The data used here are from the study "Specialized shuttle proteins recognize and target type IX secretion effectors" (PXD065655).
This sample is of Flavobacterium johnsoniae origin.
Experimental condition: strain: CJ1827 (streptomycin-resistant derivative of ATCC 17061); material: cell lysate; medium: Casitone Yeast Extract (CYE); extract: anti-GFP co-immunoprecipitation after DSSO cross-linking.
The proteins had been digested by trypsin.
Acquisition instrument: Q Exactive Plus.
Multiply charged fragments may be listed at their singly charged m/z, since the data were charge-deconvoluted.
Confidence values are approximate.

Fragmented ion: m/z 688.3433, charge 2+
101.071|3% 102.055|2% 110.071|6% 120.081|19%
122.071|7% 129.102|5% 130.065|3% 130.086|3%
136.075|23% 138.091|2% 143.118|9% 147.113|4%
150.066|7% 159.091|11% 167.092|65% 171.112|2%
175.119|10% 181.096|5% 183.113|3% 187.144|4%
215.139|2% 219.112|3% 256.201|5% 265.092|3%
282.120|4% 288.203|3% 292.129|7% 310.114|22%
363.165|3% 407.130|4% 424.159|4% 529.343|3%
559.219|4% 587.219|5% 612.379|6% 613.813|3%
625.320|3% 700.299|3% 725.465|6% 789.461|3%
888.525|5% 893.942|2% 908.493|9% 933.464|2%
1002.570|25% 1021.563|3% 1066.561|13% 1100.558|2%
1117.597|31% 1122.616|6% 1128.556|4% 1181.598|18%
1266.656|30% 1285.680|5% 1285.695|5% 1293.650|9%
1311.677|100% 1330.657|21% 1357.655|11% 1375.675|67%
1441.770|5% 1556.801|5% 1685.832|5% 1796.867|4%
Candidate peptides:
* (+57.02)-HDNYLM(+15.99)QLLR (0.45)
* H(+57.02)DNYLM(+15.99)QLLR (0.40)
Positional isomers that this scan does not fully resolve.
Organism: Flavobacterium johnsoniae
Observed mass: 1374.672 Da
Peaks accounted for (top candidate): 1375.675 precursor, 167.092 a1, 1117.597 y9-CH4SO, 1002.570 y8-CH4SO, 136.075 imm. Y, 310.114 b2, 1181.598 y9, 1066.561 y8, 175.119 y1, 725.465 y6-CH4SO, 612.379 y5-CH4SO, 110.071 imm. H, 587.219 b4, 888.525 y7-CH4SO, 407.130 b3-NH3, 282.120 a2, 424.159 b3, 700.299 b5, 101.071 imm. Q, 288.203 y2, 789.461 y6, 529.343 y4